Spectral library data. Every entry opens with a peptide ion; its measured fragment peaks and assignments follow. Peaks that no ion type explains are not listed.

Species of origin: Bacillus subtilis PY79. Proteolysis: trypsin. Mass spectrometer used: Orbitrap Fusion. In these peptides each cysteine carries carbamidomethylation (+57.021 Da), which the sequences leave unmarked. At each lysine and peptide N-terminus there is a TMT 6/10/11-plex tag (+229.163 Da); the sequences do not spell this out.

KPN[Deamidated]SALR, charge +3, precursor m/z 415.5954
112.087/4 [imm R-NH3]
158.092/13 [y1-NH3]
175.119/50 [y1]
230.170/76 [intact tag]
271.177/13 [y2-NH3]
300.120/4 [int. PN[Deamidated]S]
342.214/3 [y3-NH3]
359.243/3 [y3]
429.247/4 [y4-NH3]
446.273/100 [y4]
544.275/6 [y5-NH3]
559.435/56 [a1]
561.301/23 [y5]
587.430/22 [b1]
640.343/4 [y6-H2O]
641.327/9 [y6-NH3]
658.354/37 [y6]
868.531/6 [b4-H2O]
886.540/46 [b4]
929.584/35 [a5]
957.578/21 [b5]
1244.774/35 [p]
Confidence in the match: near certain

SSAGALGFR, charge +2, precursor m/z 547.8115
112.087/2 [imm R-NH3]
120.081/12 [imm F]
158.092/7 [y1-NH3]
175.119/16 [y1]
230.170/35 [intact tag]
287.135/2 [int. SAGA]
289.208/4 [a1]
305.161/5 [y2-NH3]
317.203/6 [b1]
322.188/1 [y2]
362.183/6 [y3-NH3]
376.240/2 [a2]
379.209/3 [y3]
404.235/4 [b2]
447.277/2 [a3]
475.270/8 [b3]
492.294/2 [y4]
532.294/18 [b4]
575.336/11 [a5]
603.331/39 [b5]
620.353/5 [y6]
688.421/4 [a6]
691.392/5 [y7]
716.416/14 [b6]
773.437/22 [b7]
778.423/10 [y8]
1094.618/100 [p]
Confidence in the match: near certain

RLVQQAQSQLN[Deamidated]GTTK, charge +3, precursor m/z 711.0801
101.071/19 [imm Q]
216.098/9 [int. QS]
230.171/100 [intact tag]
376.277/54 [y1]
477.326/27 [y2]
482.333/8 [b2-NH3]
578.374/19 [y3]
581.401/22 [b3-NH3]
598.427/12 [b3]
634.871/25 [b9++]
635.396/97 [y4]
709.461/18 [b4-NH3]
726.489/35 [b4]
732.412/12 [y5-H2O]
750.424/93 [y5]
826.551/57 [a5]
837.521/11 [b5-NH3]
854.547/76 [b5]
863.510/36 [y6]
897.589/52 [a6]
908.557/15 [b6-NH3]
925.585/54 [b6]
974.533/7 [y7-NH3]
1025.650/73 [a7]
1053.644/97 [b7]
1078.605/12 [y8]
1112.678/38 [a8]
1122.661/33 [b8-H2O]
1140.677/56 [b8]
1240.741/56 [a9]
1250.726/27 [b9-H2O]
1268.735/8 [b9]
1496.845/23 [b11]
Confidence in the match: near certain